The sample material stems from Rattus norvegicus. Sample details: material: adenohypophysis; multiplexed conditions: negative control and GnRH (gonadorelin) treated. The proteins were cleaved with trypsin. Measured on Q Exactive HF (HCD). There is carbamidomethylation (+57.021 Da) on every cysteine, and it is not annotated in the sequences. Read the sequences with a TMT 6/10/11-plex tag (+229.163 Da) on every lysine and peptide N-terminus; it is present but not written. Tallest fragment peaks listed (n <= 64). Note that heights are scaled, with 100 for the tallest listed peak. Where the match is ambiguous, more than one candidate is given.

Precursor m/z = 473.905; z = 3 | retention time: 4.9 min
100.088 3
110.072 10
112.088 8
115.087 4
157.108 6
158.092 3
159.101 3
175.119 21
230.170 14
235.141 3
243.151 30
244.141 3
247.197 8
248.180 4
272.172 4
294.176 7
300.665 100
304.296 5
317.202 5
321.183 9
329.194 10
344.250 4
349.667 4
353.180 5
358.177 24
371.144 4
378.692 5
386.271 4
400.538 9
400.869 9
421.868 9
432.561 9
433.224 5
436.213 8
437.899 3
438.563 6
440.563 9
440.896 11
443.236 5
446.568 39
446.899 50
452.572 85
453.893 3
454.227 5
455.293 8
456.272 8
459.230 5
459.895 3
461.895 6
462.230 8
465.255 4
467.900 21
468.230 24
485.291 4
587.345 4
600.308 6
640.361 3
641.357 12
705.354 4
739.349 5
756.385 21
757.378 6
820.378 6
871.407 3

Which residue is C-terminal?
Arginine (R)

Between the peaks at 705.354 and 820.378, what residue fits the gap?
The distance between the peaks is 115.024, which fits the residue mass of aspartate (D), 115.027.

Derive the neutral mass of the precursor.
It is 1418.693 Da, since (m/z − 1.00728) × 3 gives that value.

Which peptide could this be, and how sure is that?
{"RGM[Oxidation]DDDRGPR": "99%"}

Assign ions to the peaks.
112.088 -> imm(R-NH3); 157.108 -> y1-H2O; 158.092 -> y1-NH3; 175.119 -> y1; 230.170 -> cleaved tag; 243.151 -> y4 2+; 272.172 -> y2; 300.665 -> y5 2+; 329.194 -> y3; 349.667 -> y6-NH3 2+; 353.180 -> b4 2+; 358.177 -> y6 2+; 386.271 -> b1; 452.572 -> prec-CH4SO 3+; 467.900 -> prec-H2O 3+; 468.230 -> prec-NH3 3+; 485.291 -> y4; 641.357 -> b4-CH4SO; 705.354 -> b4; 756.385 -> b5-CH4SO; 820.378 -> b5; 871.407 -> b6-CH4SO

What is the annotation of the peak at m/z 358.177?
For m/z 358.177, the assignment is y6 2+: the last 6 residues (DDRGPR), charge 2+.

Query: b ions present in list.
b1, b4 and b5.

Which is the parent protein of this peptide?
Eukaryotic translation initiation factor 3 subunit A (Eif3a, Q1JU68), residues 1050 to 1059.

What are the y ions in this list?
y1, y2, y3, y4, y5 and y6.